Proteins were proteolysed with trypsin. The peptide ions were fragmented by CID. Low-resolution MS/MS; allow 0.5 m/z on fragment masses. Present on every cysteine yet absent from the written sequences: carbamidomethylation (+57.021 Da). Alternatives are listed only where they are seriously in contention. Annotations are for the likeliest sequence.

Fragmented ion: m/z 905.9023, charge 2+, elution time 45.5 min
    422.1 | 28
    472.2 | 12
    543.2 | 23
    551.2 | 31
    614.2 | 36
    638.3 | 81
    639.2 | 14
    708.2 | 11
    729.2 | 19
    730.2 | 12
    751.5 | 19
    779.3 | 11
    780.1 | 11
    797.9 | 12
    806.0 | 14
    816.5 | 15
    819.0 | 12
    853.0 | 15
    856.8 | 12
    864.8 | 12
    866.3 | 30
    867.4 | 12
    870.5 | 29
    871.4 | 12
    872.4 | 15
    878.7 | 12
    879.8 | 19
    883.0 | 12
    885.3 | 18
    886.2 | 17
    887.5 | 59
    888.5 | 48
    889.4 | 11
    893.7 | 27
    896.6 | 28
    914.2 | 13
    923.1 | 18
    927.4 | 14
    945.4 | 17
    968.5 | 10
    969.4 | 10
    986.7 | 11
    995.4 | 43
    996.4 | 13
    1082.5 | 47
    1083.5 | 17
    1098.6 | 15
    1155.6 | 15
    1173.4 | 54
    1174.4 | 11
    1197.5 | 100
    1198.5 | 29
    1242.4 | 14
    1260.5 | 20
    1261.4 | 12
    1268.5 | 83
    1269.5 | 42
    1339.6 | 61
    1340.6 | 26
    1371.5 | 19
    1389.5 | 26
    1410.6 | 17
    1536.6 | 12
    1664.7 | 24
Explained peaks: 422.1 [y3] | 551.2 [y4] | 638.3 [y5] | 751.5 [y6] | 866.3 [y7] | 995.4 [y8] | 1082.5 [y9] | 1197.5 [y10] | 1268.5 [y11] | 1339.6 [y12] | 1410.6 [y13] | 806.0 [y15²⁺] | 870.5 [y16²⁺] | 472.2 [b5] | 543.2 [b6] | 614.2 [b7] | 729.2 [b8] | 945.4 [b10] | 1173.4 [b12] | 1260.5 [b13] | 1389.5 [b14] | 1536.6 [b15] | 1664.7 [b16] | 1242.4 [b13-H2O] | 1371.5 [b14-H2O] | 639.2 [y5 13C] | 867.4 [y7 13C] | 996.4 [y8 13C] | 1083.5 [y9 13C] | 1174.4 [b12 13C] | 1198.5 [y10 13C] | 1261.4 [b13 13C] | 1269.5 [y11 13C] | 1340.6 [y12 13C]
Match: AEEAAAADSEDLSEFQK, probability 0.99
Mods: none
Formula: C75H115N19O33
Mass error: -0.2 ppm
Bonds covered: 15 of 16
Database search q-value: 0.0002
Precursor neutral mass: 1809.790 Da
Order not shown by the fragments: E3-A4